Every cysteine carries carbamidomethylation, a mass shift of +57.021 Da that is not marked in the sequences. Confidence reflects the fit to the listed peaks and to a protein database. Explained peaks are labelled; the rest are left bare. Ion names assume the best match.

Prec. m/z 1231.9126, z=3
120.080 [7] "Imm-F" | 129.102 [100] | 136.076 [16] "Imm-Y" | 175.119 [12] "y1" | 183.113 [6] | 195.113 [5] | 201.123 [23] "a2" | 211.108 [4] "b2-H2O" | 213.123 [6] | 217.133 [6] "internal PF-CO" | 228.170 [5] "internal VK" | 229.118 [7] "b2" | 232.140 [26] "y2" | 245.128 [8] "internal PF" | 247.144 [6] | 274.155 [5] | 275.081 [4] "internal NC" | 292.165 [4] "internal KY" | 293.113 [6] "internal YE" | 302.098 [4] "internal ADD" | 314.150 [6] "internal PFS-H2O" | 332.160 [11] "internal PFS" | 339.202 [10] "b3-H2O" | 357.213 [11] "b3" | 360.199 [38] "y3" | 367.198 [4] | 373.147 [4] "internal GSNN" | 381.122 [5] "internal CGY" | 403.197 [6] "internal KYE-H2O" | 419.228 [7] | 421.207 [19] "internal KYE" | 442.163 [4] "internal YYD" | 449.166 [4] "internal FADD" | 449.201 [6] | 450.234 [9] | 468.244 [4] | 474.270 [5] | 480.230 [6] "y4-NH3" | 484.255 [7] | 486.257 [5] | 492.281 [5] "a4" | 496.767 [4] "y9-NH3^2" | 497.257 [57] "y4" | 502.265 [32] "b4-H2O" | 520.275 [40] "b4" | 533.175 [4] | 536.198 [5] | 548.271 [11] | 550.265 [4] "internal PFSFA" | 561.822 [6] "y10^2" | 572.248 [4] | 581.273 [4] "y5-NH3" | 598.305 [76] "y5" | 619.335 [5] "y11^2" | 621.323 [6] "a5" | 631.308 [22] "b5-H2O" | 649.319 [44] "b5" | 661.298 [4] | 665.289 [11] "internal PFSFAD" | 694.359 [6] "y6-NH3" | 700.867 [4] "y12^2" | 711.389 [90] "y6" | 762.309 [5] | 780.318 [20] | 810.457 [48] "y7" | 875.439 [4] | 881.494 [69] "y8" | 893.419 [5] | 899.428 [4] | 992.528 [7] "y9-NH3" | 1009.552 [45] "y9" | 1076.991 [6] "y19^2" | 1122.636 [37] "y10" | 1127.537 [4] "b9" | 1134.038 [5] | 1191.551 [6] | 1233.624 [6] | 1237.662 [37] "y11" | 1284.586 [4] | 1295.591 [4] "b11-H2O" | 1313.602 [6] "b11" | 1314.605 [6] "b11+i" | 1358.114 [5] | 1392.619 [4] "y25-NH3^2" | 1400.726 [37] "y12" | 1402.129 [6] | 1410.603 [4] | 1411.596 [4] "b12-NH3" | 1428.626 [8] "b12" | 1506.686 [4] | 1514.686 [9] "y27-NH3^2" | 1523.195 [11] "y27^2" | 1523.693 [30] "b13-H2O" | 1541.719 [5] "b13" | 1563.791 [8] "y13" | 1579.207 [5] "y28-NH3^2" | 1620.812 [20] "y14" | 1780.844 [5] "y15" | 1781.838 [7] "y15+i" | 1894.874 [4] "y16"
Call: EVKYEPFSFADDIGSNNCGYYDLQAVLTHQGR
Confidence: high
Also possible: none found
PTMs: only the fixed ones; Molecular formula: C163H237N43O54S; Calculated mass: 3692.6842 Da; Precursor mass error: +8.6 ppm; Matched intensity: 80%

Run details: organism=Homo sapiens. Proteins were proteolysed with trypsin. Acquired with HCD fragmentation.